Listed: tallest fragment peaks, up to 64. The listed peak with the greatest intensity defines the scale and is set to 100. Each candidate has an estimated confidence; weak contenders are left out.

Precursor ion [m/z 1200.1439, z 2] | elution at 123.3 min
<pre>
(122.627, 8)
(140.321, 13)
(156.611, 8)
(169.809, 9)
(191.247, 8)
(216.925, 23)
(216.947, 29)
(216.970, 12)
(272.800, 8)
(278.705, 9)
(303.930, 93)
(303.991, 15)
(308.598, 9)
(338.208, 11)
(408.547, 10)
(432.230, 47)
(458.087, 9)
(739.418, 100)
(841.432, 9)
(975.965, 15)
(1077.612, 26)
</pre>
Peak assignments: [(338.21, "b3"), (432.23, "y4"), (739.42, "y7"), (1077.61, "b11")]
Best match: [Gln->pyro-Glu]-QILLGPNTGLSGGMPGALPPLPGKM
Match confidence: 0.60
Measured neutral mass: 2398.273 Da

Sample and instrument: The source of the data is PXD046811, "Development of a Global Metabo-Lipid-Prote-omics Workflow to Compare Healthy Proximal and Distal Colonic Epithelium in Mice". Species: Mus musculus. Sample conditions: genotype: wild type; health: healthy. Proteolytic enzyme: trypsin. MS instrument: Q Exactive HF-X | fragmentation: HCD.